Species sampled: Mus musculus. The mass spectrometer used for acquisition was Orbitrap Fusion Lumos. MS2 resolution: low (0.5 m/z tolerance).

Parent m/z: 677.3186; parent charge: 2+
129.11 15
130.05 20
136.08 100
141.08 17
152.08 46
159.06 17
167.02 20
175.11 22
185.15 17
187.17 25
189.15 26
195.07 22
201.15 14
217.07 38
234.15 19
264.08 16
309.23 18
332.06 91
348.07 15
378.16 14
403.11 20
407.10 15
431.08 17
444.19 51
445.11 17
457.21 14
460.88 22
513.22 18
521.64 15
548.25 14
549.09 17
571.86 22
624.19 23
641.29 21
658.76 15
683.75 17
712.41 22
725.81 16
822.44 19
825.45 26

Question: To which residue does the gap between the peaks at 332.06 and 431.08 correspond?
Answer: The spacing comes out at 99.02. That corresponds to valine (V), residue mass 99.07.

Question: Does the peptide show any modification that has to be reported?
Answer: Yes, the peptide is modified: phosphorylation on S8.

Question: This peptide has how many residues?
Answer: The peptide has 12 residues.

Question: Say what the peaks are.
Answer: 234.15 [y(2)] | 444.19 [y(4)] | 217.07 [b(2)] | 332.06 [b(3)] | 431.08 [b(4)] | 129.11 [y(1)-H2O] | 130.05 [y(1)-NH3] | 513.22 [y(5)-H3PO4] | 641.29 [y(6)-H3PO4] | 712.41 [y(7)-H3PO4] | 825.45 [y(8)-H3PO4] | 189.15 [a(2)] | 403.11 [a(4)] | 445.11 [y(4) 13C]

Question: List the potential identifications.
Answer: SEDVLAQS(+79.97)PLSK
Confidence: 99%